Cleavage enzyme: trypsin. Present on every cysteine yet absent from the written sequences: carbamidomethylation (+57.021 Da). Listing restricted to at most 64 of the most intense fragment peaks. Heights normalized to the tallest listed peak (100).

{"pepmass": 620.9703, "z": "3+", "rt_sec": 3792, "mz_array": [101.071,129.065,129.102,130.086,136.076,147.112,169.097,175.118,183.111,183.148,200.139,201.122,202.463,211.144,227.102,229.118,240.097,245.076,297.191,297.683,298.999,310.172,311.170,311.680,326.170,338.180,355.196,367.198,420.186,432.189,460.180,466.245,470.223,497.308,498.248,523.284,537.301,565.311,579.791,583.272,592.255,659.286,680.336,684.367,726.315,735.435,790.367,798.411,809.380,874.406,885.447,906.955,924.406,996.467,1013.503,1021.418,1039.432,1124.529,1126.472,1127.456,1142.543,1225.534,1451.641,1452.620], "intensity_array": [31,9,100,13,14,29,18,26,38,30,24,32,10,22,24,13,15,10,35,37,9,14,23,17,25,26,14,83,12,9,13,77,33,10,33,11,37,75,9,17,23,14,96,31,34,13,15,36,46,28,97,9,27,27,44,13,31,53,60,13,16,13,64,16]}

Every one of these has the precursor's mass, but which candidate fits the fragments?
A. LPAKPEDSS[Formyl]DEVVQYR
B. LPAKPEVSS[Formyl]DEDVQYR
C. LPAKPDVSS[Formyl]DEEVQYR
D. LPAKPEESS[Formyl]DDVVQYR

Best fit: B

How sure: fairly high
Interpreted peaks: y1 175.118; y2 338.180; y3 466.245; y4 565.311; y5 680.336; y6 809.380; y7 924.406; y8 1039.432; y9 1126.472; y10 1225.534; y12 1451.641; y12(2+) 726.315; y13(2+) 790.367; y15(2+) 874.406; y15(3+) 583.272; b2 211.144; b7 735.435; y8-18 1021.418; b6-17(2+) 310.172; a2 183.148; int(PAK) 297.191; int(PEV) 326.170; int(KPE) 355.196; int(PAKPE) 523.284; imm(Q) 101.071; imm(Y) 136.076